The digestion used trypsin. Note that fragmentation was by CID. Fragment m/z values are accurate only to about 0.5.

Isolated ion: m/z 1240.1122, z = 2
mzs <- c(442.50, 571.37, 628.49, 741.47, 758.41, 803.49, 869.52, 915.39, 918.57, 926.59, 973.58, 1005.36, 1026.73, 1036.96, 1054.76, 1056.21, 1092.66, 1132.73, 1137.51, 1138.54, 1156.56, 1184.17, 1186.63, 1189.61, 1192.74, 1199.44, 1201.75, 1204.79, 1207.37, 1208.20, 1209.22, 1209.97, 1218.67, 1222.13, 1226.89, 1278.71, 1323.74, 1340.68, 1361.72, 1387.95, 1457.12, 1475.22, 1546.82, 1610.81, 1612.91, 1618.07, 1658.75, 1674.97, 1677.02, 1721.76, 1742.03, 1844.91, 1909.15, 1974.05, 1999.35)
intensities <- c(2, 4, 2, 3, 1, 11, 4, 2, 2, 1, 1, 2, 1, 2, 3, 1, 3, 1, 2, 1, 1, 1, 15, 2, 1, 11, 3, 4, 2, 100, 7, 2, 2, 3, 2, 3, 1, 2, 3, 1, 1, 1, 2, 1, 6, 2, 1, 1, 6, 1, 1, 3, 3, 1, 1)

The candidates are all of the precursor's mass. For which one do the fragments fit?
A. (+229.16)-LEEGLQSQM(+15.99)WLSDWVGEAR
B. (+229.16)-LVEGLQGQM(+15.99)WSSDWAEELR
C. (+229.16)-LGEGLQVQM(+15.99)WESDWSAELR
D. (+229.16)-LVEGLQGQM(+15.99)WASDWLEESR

Candidate B.

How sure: 99%
Fragment annotation: 803.49 y6+, 1677.02 b13+, 571.37 b3+, 869.52 b6+, 1092.66 y9+, 741.47 b5+, 1278.71 y10+, 1909.15 y16+, 1054.76 b8+, 1201.75 b9+, 1844.91 b14-H2O+, 628.49 b4+, 918.57 y7+